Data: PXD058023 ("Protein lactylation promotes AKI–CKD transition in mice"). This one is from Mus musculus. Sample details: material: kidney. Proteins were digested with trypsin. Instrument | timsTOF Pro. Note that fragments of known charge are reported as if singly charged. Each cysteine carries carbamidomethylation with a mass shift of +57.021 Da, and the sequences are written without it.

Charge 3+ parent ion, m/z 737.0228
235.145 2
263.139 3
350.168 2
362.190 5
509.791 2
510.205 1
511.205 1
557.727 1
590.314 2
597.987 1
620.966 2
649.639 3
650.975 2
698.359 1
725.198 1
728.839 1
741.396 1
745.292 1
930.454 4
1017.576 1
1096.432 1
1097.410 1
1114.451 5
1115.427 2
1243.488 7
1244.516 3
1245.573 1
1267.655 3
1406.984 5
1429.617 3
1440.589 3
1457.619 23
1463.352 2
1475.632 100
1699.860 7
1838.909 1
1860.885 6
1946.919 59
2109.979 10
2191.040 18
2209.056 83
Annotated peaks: y6 at 590.314, y12 at 1267.655, y13^2 +K[hydroxyisobutyryl] at 741.396, y15 +SM at 1699.860, y16^2 +C at 930.454, y17 +S at 1946.919, y18 +Y at 2109.979, b2 +VY at 263.139, b3 +S at 350.168, b4 +C at 510.205, a2 at 235.145, parent at 2209.056
First choice: VYSCSMK[hydroxyisobutyryl]SYALDKDVASAK, 40%
Precursor neutral mass: 2208.047 Da